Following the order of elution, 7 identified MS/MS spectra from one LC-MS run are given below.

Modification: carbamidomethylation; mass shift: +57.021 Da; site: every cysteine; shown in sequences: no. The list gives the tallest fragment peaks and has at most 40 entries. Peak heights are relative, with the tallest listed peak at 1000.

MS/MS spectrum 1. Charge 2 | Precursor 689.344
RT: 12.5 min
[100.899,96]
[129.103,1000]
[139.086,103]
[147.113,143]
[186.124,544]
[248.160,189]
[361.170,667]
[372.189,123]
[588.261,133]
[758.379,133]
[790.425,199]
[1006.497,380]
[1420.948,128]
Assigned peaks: 129.10 is y1-H2O, 147.11 is y1, 248.16 is y2, 372.19 is b4, 588.26 is b6, 758.38 is b8, 790.43 is y8, 1006.50 is y10
Sequence: GEGKSEAVGSDITK [fairly confident]

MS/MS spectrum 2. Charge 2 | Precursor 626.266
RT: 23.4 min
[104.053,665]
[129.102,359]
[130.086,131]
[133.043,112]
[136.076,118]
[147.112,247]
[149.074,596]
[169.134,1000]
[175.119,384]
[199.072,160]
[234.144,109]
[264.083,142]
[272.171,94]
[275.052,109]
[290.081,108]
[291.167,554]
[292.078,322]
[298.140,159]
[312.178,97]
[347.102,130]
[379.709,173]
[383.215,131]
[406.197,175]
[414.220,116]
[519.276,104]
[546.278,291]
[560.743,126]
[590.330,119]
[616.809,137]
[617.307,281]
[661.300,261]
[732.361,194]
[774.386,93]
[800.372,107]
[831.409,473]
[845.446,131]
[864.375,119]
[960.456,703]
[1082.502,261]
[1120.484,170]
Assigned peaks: 104.05 is imm(M), 133.04 is imm(C(cam)), 136.08 is imm(Y), 175.12 is y1, 264.08 is a2, 290.08 is int CE, 292.08 is b2, 312.18 is y2, 347.10 is int CEG, 383.22 is y3, 546.28 is y4, 560.74 is y9++, 661.30 is y5, 774.39 is y6, 831.41 is y7, 960.46 is y8, 1120.48 is y9
Sequence: MCEGLDYAHR [confident]

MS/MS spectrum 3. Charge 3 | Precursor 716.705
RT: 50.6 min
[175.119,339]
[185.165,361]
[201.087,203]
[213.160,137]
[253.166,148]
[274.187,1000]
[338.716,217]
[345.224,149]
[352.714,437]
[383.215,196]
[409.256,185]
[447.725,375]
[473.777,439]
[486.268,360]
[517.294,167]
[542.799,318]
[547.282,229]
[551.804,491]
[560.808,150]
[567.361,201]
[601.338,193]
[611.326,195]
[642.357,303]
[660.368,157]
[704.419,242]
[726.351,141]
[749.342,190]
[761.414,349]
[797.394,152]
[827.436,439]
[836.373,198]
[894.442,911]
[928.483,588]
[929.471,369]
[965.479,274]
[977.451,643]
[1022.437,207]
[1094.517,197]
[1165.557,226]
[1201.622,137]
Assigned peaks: 175.12 is y1, 185.17 is a2, 213.16 is b2, 383.22 is y3, 447.73 is y8++, 611.33 is y5, 726.35 is y6, 797.39 is y7, 894.44 is y8, 965.48 is y9, 1094.52 is y10, 1165.56 is y11
Sequence: LVQNTSVQLAEAPADIDAHR [confident]
Probable second peptide in the scan: LRPSLHLESSVTGQGVPDVR (3+, m/z 716.39): 274.19 is y2, 486.27 is y4, 567.36 is b5, 642.36 is y6, 704.42 is b6, 827.44 is y8, 928.48 is y9, 1201.62 is y12

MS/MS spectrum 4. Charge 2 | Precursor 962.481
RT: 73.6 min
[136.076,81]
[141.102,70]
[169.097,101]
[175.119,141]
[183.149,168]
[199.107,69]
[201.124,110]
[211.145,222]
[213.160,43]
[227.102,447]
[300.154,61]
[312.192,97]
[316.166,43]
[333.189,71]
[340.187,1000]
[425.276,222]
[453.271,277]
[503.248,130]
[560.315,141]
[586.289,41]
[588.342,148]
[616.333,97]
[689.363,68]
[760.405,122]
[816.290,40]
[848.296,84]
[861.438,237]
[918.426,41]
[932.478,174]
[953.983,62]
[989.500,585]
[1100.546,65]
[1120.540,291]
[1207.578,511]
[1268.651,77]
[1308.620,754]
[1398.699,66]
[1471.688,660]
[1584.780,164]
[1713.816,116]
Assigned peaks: 136.08 is imm(Y), 175.12 is y1, 183.15 is a2, 199.11 is int PE-CO, 211.15 is b2, 227.10 is int PE, 312.19 is a3, 316.17 is y3-NH3, 333.19 is y3, 340.19 is b3, 425.28 is a4, 453.27 is b4, 503.25 is int PEIY, 560.32 is y5, 588.34 is a5, 616.33 is b5, 689.36 is y6, 760.41 is y7, 861.44 is y8, 932.48 is y9, 989.50 is y10, 1120.54 is y11, 1207.58 is y12, 1308.62 is y13, 1471.69 is y14, 1584.78 is y15, 1713.82 is y16
Sequence: LPEIYTSMGATAENIASR [confident]

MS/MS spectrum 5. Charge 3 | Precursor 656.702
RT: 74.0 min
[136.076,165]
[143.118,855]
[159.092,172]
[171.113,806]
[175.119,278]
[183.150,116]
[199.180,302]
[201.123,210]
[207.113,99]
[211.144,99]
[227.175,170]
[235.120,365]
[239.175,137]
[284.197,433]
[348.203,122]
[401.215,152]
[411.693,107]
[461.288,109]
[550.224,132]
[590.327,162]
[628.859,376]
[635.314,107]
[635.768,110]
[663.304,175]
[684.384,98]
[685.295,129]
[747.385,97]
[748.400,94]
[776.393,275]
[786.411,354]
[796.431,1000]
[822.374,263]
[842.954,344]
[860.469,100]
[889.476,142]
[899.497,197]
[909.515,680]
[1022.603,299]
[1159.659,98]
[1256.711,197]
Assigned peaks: 143.12 is a2, 171.11 is b2, 175.12 is y1, 183.15 is int LP-CO, 199.18 is int LL-CO, 211.14 is int LP, 227.18 is int LL, 235.12 is int PH, 284.20 is b3, 348.20 is int PHI, 401.22 is y3, 461.29 is int PHIL, 628.86 is y11++, 786.41 is y14++, 796.43 is y7, 842.95 is y15++, 899.50 is y16++, 909.52 is y8, 1022.60 is y9, 1159.66 is y10, 1256.71 is y11
Sequence: AVLLADEPHILPANLPER [confident]

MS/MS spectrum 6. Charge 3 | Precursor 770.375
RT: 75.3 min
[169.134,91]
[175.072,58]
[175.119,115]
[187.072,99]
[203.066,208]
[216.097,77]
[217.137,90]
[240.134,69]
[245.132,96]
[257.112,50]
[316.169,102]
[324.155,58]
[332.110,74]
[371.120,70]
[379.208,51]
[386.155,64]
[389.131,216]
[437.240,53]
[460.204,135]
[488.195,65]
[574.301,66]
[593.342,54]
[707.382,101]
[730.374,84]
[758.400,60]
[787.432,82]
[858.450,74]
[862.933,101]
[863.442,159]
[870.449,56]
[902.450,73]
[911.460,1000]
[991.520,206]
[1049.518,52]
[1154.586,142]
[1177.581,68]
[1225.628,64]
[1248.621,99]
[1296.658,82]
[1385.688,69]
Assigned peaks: 175.07 is a2, 175.12 is y1, 187.07 is int EG, 203.07 is b2, 324.16 is int PPE, 332.11 is b3, 371.12 is b4-H2O, 389.13 is b4, 437.24 is int PPEL, 460.20 is a5, 488.20 is b5, 574.30 is int PPELH, 787.43 is y7, 862.93 is y15++, 863.44 is y15++ isotope, 902.45 is y8, 911.46 is y16++, 1049.52 is y9, 1177.58 is y10, 1248.62 is y11, 1385.69 is y12
Sequence: SDEGVPPELHAQFDLAEEAVR [confident]

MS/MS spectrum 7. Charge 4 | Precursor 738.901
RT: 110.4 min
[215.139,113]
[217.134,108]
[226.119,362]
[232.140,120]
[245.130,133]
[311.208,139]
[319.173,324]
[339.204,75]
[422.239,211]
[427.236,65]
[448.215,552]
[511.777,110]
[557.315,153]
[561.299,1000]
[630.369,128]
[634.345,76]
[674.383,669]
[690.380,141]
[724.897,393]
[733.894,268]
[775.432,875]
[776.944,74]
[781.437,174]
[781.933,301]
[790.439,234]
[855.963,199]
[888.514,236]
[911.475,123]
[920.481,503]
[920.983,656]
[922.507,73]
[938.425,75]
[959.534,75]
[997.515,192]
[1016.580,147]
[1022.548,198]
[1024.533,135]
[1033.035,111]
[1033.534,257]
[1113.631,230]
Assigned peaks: 215.14 is int LT, 217.13 is int PF-CO, 226.12 is int PGA, 232.14 is y2, 245.13 is int PF, 319.17 is y3, 339.20 is int PGAL, 448.22 is y4, 511.78 is b10++, 557.32 is y11++, 561.30 is y5, 630.37 is b6, 674.38 is y6, 690.38 is b13++, 724.90 is b14-H2O++, 733.89 is b14++, 775.43 is y7, 781.44 is b15-H2O++, 781.93 is b15-NH3++, 790.44 is b15++, 855.96 is b16++, 888.51 is y8, 911.48 is b17-H2O++, 920.48 is b17++, 920.98 is b17++ isotope, 997.52 is b19++, 1016.58 is y10, 1022.55 is b10, 1024.53 is b20-NH3++, 1033.04 is b20++, 1033.53 is b20++ isotope, 1113.63 is y11
Sequence: GLFGVRPGHTPFLSLMEPGALTLIESGR [confident]

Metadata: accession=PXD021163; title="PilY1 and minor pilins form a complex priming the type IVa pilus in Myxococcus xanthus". Sample organism: Myxococcus xanthus DK 1622. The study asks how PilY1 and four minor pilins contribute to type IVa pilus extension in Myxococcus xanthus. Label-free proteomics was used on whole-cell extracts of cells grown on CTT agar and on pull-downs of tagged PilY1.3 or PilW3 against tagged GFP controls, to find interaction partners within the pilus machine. Sample conditions: strain: DK1622 derivative. The digesting enzyme was trypsin. The instrument used was Q Exactive.